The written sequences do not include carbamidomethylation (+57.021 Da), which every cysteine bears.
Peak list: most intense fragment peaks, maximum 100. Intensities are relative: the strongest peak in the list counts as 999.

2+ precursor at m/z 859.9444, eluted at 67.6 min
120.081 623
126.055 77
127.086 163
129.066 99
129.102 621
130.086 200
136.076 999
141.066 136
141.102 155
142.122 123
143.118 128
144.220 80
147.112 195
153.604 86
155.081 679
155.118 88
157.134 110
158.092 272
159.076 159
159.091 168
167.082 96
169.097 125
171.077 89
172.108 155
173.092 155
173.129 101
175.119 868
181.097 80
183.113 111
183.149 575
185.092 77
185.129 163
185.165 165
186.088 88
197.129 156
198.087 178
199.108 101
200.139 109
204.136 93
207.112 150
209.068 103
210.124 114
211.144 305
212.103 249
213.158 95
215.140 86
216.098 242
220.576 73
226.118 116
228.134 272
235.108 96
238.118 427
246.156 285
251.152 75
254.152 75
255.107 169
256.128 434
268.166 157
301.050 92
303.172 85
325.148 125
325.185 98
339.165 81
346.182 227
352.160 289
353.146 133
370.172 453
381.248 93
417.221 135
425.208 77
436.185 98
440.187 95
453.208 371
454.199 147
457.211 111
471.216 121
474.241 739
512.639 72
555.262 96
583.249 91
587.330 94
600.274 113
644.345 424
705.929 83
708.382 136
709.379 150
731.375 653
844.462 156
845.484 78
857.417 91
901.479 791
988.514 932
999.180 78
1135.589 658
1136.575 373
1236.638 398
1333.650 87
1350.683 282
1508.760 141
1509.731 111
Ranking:
* IPGTNTFSGITGVGAGNR, probability 0.99
Modifications: none; Chemical formula: C73H119N23O25; Calculated monoisotopic mass: 1717.8747 Da; Precursor error: -0.3 ppm; Intensity explained: 46%; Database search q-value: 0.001; From protein: Outer membrane porin protein 32 (AW09_001167, A0A080LXJ0); Protein positions: 50-67; Residues the ladder does not order: I1-P2, T11-V13, G16-N17
Ions assigned: [(175.12, "y1"), (346.18, "y3"), (417.22, "y4"), (474.24, "y5"), (844.46, "y9"), (901.48, "y10"), (1135.59, "y12"), (1236.64, "y13"), (1350.68, "y14"), (1508.76, "y16"), (211.14, "b2"), (268.17, "b3"), (731.38, "b7"), (988.51, "b10"), (158.09, "y1-NH3"), (457.21, "y5-NH3"), (1333.65, "y14-NH3"), (857.42, "b9-H2O"), (183.15, "a2"), (186.09, "internal GAG"), (228.13, "internal VGA"), (238.12, "internal PGT-H2O"), (256.13, "internal PGT"), (370.17, "internal PGTN"), (471.22, "internal PGTNT"), (120.08, "immonium F")]

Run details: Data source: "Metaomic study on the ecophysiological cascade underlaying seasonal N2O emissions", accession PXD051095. Conditions of this sample: organism: wastewater treatment plant microbial community; extract: total protein, tryptic peptides. The protease used was trypsin. The mass spectrometer used was Q Exactive Plus, with HCD as the fragmentation method.